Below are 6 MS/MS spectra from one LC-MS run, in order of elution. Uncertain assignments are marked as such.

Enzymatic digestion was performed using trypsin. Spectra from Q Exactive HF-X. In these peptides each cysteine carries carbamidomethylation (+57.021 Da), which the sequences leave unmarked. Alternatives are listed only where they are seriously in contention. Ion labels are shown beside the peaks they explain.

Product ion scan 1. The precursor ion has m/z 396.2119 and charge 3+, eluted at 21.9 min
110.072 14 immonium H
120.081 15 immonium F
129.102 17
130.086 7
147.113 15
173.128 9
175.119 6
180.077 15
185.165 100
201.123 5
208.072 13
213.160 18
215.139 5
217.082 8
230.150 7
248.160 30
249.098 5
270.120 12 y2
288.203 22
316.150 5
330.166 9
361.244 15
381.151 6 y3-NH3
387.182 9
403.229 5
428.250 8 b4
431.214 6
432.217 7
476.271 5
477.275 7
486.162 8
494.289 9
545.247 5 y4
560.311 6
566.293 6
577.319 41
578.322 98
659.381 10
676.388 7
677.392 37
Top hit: KVEALTFQHN, more likely than not

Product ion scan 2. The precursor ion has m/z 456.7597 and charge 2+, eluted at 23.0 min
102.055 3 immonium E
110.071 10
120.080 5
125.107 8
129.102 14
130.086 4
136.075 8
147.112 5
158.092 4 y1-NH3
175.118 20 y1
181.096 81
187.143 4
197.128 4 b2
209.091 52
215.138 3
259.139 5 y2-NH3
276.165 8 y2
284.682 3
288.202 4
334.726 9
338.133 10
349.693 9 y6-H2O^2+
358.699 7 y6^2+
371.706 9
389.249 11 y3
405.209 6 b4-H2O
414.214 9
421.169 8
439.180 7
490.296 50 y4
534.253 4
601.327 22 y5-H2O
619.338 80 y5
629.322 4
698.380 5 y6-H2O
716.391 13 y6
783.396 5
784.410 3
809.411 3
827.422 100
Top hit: LT(-h2o)PETLTR, highly likely
Mass error: -3.0 ppm
Order not fixed by the main ion series: L1-T2

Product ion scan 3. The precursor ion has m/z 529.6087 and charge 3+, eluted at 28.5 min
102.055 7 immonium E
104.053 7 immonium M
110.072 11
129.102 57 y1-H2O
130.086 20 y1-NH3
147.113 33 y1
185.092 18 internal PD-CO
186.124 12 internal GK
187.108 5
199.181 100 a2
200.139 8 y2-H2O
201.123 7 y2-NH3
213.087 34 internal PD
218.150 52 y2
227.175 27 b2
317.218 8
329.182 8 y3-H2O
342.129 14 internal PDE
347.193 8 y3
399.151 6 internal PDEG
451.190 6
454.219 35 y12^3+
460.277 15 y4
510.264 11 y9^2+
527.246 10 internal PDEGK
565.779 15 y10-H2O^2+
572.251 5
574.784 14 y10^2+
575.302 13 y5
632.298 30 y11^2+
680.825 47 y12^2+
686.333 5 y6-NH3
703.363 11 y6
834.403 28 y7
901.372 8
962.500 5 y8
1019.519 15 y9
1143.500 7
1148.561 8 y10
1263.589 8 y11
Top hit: ILPDEGKMQDLEAK, almost certain
Mass error: +1.3 ppm
Order not fixed by the main ion series: none

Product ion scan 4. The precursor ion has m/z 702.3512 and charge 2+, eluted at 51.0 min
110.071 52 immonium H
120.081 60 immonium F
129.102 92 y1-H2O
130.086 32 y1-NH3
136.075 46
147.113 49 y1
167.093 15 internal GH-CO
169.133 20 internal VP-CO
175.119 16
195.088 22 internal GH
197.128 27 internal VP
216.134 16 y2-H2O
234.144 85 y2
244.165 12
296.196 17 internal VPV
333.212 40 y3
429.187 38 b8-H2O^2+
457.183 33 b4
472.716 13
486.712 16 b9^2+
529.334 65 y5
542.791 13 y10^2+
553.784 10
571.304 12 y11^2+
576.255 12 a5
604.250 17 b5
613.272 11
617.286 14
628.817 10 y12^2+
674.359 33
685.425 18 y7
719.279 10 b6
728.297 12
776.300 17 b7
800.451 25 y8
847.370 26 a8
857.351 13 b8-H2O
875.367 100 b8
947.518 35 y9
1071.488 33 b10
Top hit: FDGHFDGVPVVSK, almost certain
Mass error: -0.2 ppm
Order not fixed by the main ion series: none

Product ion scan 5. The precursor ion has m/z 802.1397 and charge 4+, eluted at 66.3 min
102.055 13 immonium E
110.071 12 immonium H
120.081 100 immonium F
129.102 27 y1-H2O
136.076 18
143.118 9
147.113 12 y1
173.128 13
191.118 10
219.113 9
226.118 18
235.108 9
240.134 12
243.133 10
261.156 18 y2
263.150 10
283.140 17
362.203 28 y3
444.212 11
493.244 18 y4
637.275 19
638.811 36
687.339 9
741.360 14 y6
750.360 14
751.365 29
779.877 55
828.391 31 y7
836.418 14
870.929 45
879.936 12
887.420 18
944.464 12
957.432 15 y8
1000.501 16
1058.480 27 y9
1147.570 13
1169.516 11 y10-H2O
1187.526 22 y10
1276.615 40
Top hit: HLQMDIHIFEPHGISFLETESTFMTNK isolated at M+3, more likely than not; HLQ(deam)MDIHIFEPHGISFLETESTFMTNK isolated at M+2, less likely

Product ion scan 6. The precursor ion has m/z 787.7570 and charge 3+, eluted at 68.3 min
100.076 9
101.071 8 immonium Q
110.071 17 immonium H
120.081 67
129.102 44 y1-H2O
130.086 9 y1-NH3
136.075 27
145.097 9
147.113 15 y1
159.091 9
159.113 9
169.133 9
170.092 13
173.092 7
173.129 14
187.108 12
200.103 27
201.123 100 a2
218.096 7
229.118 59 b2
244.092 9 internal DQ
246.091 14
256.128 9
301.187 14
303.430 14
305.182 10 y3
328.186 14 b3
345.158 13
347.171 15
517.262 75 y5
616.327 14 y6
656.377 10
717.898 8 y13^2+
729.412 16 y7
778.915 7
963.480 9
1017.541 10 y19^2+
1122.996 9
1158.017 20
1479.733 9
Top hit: DIVTNN(deam)GVIHLIDQVLVPDSAK, more likely than not; DIVTN(deam)NGVIHLIDQVLVPDSAK, less likely